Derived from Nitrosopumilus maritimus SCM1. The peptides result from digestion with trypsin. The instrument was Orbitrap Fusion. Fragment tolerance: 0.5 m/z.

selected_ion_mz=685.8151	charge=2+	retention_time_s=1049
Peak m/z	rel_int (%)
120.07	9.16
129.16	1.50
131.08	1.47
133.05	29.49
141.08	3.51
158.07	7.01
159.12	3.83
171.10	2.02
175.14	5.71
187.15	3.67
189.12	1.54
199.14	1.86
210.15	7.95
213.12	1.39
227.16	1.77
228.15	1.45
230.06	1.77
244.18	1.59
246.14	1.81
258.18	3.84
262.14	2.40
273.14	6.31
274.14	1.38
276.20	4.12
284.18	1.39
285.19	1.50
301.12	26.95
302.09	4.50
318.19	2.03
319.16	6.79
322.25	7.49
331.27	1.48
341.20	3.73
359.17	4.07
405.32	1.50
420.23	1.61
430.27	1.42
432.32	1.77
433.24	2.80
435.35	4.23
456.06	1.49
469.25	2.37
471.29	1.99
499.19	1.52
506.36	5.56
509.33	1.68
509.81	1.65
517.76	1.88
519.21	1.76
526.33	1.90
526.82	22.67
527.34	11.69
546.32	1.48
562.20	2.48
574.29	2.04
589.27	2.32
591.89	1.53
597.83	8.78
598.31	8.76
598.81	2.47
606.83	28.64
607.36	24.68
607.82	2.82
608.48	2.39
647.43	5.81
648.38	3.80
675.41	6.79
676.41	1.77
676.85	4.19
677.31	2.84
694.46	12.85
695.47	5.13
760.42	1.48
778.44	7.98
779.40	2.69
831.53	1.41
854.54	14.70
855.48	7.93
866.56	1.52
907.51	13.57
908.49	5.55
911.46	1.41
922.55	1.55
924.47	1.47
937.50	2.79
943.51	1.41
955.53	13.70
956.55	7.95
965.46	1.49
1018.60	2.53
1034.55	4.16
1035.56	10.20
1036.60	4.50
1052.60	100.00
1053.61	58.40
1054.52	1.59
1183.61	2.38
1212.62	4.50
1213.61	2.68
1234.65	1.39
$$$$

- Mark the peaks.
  {"imm. F": 120.07, "b2-H2O": 141.08, "y1-NH3": 158.07, "b2": 159.12, "y1": 175.14, "b3-H2O": 301.12, "b3": 319.16, "y2": 322.25, "y3": 435.35, "y4": 506.36, "y9++": 526.82, "y10-H2O++": 597.83, "y10++": 606.83, "y5": 607.36, "precursor-H2O++": 676.85, "b6": 677.31, "y6": 694.46, "y6 isotope": 695.47, "y7": 854.54, "y7 isotope": 855.48, "y8-H2O": 937.50, "y8": 955.53, "y8 isotope": 956.55, "y9-H2O": 1034.55, "y9-NH3": 1035.56, "y9-NH3 isotope": 1036.60, "y9": 1052.60, "y9 isotope": 1053.61, "y10": 1212.62, "y10 isotope": 1213.61}

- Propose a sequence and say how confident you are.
  GTC(+57.02)PTC(+57.02)STAIFR (99%)

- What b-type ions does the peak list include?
  b2, b3 and b6.

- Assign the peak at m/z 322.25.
  The peak at m/z 322.25 is the ion y2, which here means the last 2 residues (FR), charge 1+.

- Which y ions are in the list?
  y1, y2, y3, y4, y5, y6, y7, y8, y9 and y10.

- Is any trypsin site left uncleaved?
  It has none.